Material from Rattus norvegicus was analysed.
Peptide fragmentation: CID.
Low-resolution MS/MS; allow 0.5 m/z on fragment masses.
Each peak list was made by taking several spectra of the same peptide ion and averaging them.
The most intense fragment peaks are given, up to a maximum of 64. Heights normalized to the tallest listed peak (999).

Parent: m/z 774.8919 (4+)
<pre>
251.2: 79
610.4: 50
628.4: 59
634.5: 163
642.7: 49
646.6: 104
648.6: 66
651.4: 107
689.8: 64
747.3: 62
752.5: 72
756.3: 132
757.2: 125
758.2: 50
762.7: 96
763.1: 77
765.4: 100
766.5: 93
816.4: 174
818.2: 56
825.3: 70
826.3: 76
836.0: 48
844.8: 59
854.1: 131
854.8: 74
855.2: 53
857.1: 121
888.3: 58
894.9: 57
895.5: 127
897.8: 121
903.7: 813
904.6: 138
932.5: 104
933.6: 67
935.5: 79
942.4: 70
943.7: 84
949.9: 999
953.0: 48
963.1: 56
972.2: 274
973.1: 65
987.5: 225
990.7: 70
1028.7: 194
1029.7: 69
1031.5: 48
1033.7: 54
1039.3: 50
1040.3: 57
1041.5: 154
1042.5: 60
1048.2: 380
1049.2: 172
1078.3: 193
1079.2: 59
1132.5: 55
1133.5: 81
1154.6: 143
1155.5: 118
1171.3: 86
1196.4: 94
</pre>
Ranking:
1. HLYDVQSVVLHPGSRPDSVEDDLMLFK (confidence 0.99)
Elemental formula: C138H214N36O43S
Matched intensity: 58%
Annotated peaks:
<pre>
251.2: 79 = b2
610.4: 50 = unassigned
628.4: 59 = b5
634.5: 163 = b17³⁺ or y5-NH3
642.7: 49 = unassigned
646.6: 104 = b11²⁺
648.6: 66 = unassigned
651.4: 107 = y5
689.8: 64 = unassigned
747.3: 62 = unassigned
752.5: 72 = unassigned
756.3: 132 = b6
757.2: 125 = unassigned
758.2: 50 = unassigned
762.7: 96 = unassigned
763.1: 77 = unassigned
765.4: 100 = unassigned
766.5: 93 = unassigned
816.4: 174 = b22³⁺
818.2: 56 = unassigned
825.3: 70 = b7-H2O
826.3: 76 = unassigned
836.0: 48 = unassigned
844.8: 59 = unassigned
854.1: 131 = unassigned
854.8: 74 = y15²⁺
855.2: 53 = unassigned
857.1: 121 = y23³⁺
888.3: 58 = unassigned
894.9: 57 = unassigned
895.5: 127 = unassigned
897.8: 121 = b24³⁺
903.7: 813 = y16²⁺
904.6: 138 = unassigned
932.5: 104 = unassigned
933.6: 67 = unassigned
935.5: 79 = unassigned
942.4: 70 = b8
943.7: 84 = unassigned
949.9: 999 = y25³⁺
953.0: 48 = unassigned
963.1: 56 = unassigned
972.2: 274 = y17²⁺
973.1: 65 = unassigned
987.5: 225 = y26³⁺
990.7: 70 = unassigned
1028.7: 194 = y18²⁺
1029.7: 69 = unassigned
1031.5: 48 = unassigned
1033.7: 54 = unassigned
1039.3: 50 = unassigned
1040.3: 57 = unassigned
1041.5: 154 = b9
1042.5: 60 = b9 iso1
1048.2: 380 = unassigned
1049.2: 172 = unassigned
1078.3: 193 = y19²⁺
1079.2: 59 = unassigned
1132.5: 55 = unassigned
1133.5: 81 = unassigned
1154.6: 143 = b10
1155.5: 118 = b10 iso1
1171.3: 86 = y21²⁺
1196.4: 94 = y10
</pre>